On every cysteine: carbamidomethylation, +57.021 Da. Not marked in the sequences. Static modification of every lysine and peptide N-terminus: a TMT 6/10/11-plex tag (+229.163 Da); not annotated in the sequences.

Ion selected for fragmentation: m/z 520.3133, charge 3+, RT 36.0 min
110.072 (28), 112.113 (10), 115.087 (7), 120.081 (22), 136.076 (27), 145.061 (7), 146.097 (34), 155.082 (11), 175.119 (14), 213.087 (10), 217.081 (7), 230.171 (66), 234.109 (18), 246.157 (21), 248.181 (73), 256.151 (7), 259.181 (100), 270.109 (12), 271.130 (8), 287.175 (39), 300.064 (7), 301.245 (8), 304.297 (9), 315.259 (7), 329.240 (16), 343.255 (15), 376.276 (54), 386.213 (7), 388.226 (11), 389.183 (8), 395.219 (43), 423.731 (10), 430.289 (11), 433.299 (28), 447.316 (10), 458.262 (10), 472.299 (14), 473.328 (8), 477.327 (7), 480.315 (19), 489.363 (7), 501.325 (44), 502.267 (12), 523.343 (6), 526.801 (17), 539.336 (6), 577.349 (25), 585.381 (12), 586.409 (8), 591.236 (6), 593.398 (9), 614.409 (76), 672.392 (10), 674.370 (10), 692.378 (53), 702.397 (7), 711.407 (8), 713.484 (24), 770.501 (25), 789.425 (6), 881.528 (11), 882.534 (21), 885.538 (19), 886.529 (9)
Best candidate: VTALVGPN(+0.98)GSGK
Probability correct: 0.99
Other possibilities: none found
PTMs: deamidation on N8
Theoretical neutral mass: 1557.9132 Da
Order taken from the database: G9-S10
Fragment matches:
614.409	b4
230.171	intact tag
376.276	y1
692.378	y5
501.325	b3
395.219	y6++
433.299	y2
577.349	y4
770.501	b6
713.484	b5
329.240	b1
270.109	int GPN(+0.98)
430.289	b2
674.370	y5-H2O
423.731	y7++
473.328	a3
301.245	a1
386.213	y6-H2O++
789.425	y6

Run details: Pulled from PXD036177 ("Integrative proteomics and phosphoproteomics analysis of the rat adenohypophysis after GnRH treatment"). The sample was taken from Rattus norvegicus. Experimental condition: material: adenohypophysis; multiplexed conditions: negative control and GnRH (gonadorelin) treated. Proteins were proteolysed with trypsin. MS instrument: Q Exactive HF | fragmentation: HCD.